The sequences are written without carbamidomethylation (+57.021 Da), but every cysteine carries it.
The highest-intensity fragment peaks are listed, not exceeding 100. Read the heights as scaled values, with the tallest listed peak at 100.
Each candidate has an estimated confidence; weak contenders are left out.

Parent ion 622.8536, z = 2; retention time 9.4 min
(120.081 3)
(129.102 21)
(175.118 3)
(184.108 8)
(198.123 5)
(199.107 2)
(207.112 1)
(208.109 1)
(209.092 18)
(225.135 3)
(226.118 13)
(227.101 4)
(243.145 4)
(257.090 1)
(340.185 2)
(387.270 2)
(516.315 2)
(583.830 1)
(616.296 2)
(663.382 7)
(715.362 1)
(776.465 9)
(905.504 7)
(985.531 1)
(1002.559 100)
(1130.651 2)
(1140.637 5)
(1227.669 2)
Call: NKPEIFEVIR - 99%
Mods: none | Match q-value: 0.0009 | Order not shown by the fragments: V8-I9
Peaks accounted for:
120.081 Imm-F
175.118 y1
199.107 internal-PE-CO
209.092 internal-PE-H2O
225.135 b2-H2O
226.118 b2-NH3
227.101 internal-PE
243.145 b2
340.185 internal-PEI
387.270 y3
516.315 y4
616.296 internal-PEIFE
663.382 y5
715.362 internal-PEIFEV
776.465 y6
905.504 y7
985.531 y8-NH3
1002.559 y8
1130.651 y9

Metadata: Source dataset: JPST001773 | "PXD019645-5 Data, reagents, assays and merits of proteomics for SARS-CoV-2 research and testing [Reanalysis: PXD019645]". Digestion enzyme: trypsin. Data acquired on Orbitrap Fusion Lumos.